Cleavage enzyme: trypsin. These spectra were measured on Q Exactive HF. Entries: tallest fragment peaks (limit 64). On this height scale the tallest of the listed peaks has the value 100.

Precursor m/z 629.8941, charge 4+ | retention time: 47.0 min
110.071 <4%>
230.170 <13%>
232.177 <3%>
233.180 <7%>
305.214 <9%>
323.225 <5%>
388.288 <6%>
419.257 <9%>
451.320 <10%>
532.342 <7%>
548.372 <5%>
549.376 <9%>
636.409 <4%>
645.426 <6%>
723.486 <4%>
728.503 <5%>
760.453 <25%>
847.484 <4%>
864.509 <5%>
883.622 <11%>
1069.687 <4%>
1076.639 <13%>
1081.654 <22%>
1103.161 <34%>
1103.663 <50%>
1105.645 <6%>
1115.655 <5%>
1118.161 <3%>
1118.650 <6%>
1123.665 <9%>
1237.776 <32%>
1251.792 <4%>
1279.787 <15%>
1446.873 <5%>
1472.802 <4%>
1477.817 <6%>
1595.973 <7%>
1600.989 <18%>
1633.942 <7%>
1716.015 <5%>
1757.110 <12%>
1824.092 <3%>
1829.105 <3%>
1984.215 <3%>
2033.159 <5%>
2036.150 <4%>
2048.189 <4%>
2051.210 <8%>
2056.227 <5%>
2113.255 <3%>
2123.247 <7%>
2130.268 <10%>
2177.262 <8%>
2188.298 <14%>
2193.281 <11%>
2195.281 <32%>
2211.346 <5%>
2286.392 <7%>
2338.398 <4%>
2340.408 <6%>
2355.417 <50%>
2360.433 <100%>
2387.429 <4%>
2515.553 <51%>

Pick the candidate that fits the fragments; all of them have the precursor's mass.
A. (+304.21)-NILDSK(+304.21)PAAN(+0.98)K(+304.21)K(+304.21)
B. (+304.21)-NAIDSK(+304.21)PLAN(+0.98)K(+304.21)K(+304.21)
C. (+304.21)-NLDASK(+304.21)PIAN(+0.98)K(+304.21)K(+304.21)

Candidate A, (+304.21)-NILDSK(+304.21)PAAN(+0.98)K(+304.21)K(+304.21). How many b and y ions match? 12 for A, 5 for B and 6 for C.

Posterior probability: 0.95
Assigned peaks:
  451.320 y1+
  883.622 y2+
  1069.687 y4+
  1237.776 y6+
  1757.110 y8+
  419.257 b1+
  532.342 b2+
  645.426 b3+
  760.453 b4+
  847.484 b5+
  1279.787 b6+
  1633.942 b10+
  1251.792 a6+
  305.214 intact tag